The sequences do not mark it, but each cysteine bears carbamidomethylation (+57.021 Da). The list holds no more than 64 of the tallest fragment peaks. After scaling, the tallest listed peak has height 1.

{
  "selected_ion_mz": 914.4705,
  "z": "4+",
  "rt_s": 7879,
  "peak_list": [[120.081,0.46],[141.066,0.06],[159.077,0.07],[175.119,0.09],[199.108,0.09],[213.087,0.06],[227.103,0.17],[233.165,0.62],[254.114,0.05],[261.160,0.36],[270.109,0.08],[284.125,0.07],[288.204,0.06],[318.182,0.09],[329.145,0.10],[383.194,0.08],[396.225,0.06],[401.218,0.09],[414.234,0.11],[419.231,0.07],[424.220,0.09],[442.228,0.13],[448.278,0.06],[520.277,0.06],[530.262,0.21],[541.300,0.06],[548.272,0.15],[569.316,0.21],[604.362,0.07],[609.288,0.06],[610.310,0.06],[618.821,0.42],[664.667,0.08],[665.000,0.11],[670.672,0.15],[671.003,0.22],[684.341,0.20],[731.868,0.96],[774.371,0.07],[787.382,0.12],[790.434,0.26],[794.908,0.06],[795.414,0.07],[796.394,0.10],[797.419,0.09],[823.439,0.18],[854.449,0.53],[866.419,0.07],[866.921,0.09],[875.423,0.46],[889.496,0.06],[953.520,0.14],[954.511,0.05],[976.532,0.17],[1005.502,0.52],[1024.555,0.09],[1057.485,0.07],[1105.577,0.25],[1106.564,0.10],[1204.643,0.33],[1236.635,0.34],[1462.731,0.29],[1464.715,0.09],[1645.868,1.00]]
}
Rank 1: SKRFQLVDSRSQGRFLGTEPEPDAVGLDSGHIR (probable, 90%)
Calculated mass: 3653.8663 Da
Bonds covered: 12 of 32
Protein's organism: Homo sapiens
Stretches of unproven order: S1-R14, F15-L16, G17-T18, P20-E21, P22-D23, G26-L27, S29-H31
Peaks accounted for: {"y1 +R": 175.119, "y2 +I": 288.204, "y5 +SGH": 569.316, "y6 +D": 684.341, "y8 +GL": 854.449, "y9 +V": 953.520, "y10 +A": 1024.555, "y12 +PD": 1236.635, "y12 2+": 618.821, "y14 +PE": 1462.731, "y14 2+": 731.868, "y15 2+ +E": 796.394, "y17 2+ +GT": 875.423, "y19 2+ +FL": 1005.502, "y19 3+": 670.672, "y12-NH3 2+": 610.310, "y15-H2O 2+": 787.382, "y17-H2O 2+": 866.419, "b2-NH3": 199.108, "GT-H2O internal": 141.066, "GT internal": 159.077, "PD internal": 213.087, "EP internal": 227.103, "FL-CO internal": 233.165, "FL internal": 261.160, "PDA internal": 284.125, "FLG internal": 318.182, "PDAV internal": 383.194, "FLGT internal": 419.231, "PEPDAV internal": 609.288, "F immonium": 120.081, "y19 3+ isotope": 671.003, "y17-H2O 2+ isotope": 866.921}

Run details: Species sampled: Homo sapiens. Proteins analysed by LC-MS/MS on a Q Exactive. Sample details: method: Q Exactive, LC-MS/MS. MS/MS fragmentation: HCD.